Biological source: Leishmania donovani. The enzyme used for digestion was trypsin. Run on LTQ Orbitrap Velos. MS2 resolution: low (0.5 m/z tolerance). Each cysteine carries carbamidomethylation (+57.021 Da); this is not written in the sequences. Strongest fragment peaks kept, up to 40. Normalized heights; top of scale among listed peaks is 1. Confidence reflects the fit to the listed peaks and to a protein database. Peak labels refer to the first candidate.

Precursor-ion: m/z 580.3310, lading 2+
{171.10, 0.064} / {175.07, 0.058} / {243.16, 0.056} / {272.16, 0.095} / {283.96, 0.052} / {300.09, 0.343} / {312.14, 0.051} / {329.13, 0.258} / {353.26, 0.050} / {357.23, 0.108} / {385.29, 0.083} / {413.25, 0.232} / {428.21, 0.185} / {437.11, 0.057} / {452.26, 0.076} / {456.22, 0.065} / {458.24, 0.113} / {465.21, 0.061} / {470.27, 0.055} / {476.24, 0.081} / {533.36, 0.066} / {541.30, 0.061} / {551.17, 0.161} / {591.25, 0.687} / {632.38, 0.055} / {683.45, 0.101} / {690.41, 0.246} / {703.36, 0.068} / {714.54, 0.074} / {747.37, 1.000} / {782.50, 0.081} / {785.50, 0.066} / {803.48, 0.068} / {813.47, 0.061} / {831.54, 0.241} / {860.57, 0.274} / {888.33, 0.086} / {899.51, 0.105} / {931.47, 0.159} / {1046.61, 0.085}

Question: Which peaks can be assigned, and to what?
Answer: 175.07 -> y1 +R | 329.13 -> y3 +GP | 428.21 -> y4 +V | 591.25 -> y5 +Y | 690.41 -> y6 +V | 747.37 -> y7 +G | 860.57 -> y8 +L | 1046.61 -> y10 +GE | 171.10 -> b2 +IG | 300.09 -> b3 +E | 413.25 -> b4 +L | 470.27 -> b5 +G | 831.54 -> b8 +VYV | 888.33 -> b9 +G | 312.14 -> y3-17 | 452.26 -> b5-18 | 813.47 -> b8-18 | 385.29 -> a4 | 541.30 -> a6 | 803.48 -> a8 | 272.16 -> y2 or a3

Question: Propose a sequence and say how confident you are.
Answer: IGELGVYVGPR - confident, 99%

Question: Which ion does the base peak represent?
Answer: The annotation at m/z 747.37 is y7, which stands for the last 7 residues (GVYVGPR), charge 1+.